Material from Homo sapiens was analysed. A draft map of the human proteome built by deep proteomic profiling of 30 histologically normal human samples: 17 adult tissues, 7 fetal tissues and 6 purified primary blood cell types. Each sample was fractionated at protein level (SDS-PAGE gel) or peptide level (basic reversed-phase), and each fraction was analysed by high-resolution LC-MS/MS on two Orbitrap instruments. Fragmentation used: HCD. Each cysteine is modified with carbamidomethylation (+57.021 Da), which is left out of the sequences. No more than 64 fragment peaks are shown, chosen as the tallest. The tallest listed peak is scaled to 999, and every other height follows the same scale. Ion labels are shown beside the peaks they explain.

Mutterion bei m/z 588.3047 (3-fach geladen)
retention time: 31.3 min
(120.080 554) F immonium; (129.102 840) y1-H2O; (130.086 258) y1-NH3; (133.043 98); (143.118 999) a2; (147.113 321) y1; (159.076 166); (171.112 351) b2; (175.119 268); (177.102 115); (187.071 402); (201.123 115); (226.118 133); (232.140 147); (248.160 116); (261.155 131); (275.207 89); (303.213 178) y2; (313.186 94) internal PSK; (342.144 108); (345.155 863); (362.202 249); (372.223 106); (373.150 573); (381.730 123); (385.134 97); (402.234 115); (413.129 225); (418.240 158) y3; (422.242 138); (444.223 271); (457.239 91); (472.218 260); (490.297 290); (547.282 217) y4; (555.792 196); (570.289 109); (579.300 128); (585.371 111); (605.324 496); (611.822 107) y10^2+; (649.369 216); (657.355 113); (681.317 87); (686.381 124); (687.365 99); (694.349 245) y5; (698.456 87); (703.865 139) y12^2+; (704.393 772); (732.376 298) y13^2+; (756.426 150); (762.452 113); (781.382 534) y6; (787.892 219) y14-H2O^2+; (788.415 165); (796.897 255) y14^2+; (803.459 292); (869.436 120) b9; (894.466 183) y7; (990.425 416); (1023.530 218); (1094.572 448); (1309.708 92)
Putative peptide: AVEGPSKAEISFEDRK (0.99)
Modified residues: none
Molecular formula: C76H123N21O27
Monoisotopic mass: 1761.8897 Da
Precursor mass error: +1.4 ppm
Protein: Filamin-A (FLNA, P21333)
Protein positions: 2274-2289
Species: Homo sapiens